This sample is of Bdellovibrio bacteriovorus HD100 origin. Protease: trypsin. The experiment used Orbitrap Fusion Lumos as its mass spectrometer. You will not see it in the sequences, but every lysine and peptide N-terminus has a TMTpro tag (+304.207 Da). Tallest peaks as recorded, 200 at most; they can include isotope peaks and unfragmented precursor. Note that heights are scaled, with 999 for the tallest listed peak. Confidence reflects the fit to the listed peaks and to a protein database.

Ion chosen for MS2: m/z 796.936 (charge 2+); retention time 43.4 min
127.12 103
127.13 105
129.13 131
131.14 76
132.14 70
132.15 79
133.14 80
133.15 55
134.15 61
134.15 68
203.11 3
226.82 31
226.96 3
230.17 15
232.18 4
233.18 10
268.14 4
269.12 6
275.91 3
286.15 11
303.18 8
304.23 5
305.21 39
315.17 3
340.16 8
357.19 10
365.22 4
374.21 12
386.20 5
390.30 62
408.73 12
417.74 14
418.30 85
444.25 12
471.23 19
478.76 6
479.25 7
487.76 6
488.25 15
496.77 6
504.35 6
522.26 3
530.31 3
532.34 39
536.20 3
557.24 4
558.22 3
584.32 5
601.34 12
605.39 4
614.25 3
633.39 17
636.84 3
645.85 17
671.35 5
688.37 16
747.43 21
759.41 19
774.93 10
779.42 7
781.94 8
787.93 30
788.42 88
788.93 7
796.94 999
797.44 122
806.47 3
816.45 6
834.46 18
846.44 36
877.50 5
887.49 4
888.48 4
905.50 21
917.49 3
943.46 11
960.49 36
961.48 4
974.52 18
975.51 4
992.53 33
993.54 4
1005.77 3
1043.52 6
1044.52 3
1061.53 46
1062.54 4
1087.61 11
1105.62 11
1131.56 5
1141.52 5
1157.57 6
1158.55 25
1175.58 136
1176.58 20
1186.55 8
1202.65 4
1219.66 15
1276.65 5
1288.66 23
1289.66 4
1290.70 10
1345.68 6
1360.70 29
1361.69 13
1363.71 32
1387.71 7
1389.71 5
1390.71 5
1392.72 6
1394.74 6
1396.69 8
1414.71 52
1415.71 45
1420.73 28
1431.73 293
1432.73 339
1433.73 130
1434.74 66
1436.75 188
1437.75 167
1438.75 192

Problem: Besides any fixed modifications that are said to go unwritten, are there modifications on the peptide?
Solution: No modification to report.

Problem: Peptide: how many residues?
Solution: 12 residues.

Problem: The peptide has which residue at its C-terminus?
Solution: R, arginine.

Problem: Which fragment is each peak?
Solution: 303.18 [y2 +QR] | 374.21 [y3 +A] | 488.25 [y4 +N] | 601.34 [y5 +L] | 688.37 [y6 +S] | 759.41 [y7 +A] | 846.44 [y8 +S] | 960.49 [y9 +N] | 1061.53 [y10 +T] | 1175.58 [y11 +N] | 418.30 [b1 +I] | 532.34 [b2 +N] | 633.39 [b3 +T] | 747.43 [b4 +N] | 834.46 [b5 +S] | 905.50 [b6 +A] | 992.53 [b7 +S] | 1105.62 [b8 +L] | 1219.66 [b9 +N] | 1290.70 [b10 +A] | 286.15 [y2-17] | 357.19 [y3-17] | 471.23 [y4-17] | 584.32 [y5-17] | 671.35 [y6-17] | 943.46 [y9-17] | 1043.52 [y10-18] | 522.26 [y10-18^2] | 1157.57 [y11-18] | 1158.55 [y11-17] | 816.45 [b5-18] | 887.49 [b6-18] | 888.48 [b6-17] | 974.52 [b7-18] | 975.51 [b7-17] | 1087.61 [b8-18] | 390.30 [a1] | 504.35 [a2] | 605.39 [a3] | 806.47 [a5] | 877.50 [a6] | 787.93 [p-18^2] | 788.42 [p-17^2] | 796.94 [p^2] | 315.17 [internal-SLN] | 386.20 [internal-ASLN] | 305.21 [cleaved tag] | 127.12 [reporter ion] | 127.13 [reporter ion] | 129.13 [reporter ion] | 131.14 [reporter ion] | 132.14 [reporter ion] | 132.15 [reporter ion] | 133.14 [reporter ion] | 133.15 [reporter ion] | 134.15 [reporter ion] | 134.15 [reporter ion] | 788.93 [p-17^2 iso1] | 797.44 [p^2 iso1] | 961.48 [y9 iso1] | 993.54 [b7 iso1] | 1044.52 [y10-18 iso1] | 1062.54 [y10 iso1] | 1176.58 [y11 iso1]

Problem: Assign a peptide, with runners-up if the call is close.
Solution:
  INTNSASLNAQR: secure

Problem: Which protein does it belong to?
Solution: Flagellin (flaA, Q6MQQ2), residues 5 to 16.

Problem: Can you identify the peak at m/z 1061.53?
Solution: The peak at m/z 1061.53 comes from y10, that is, the last 10 residues (TNSASLNAQR), charge 1+.

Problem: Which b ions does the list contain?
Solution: b1, b2, b3, b4, b5, b6, b7, b8, b9 and b10.

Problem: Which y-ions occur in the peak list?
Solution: y2, y3, y4, y5, y6, y7, y8, y9, y10 and y11.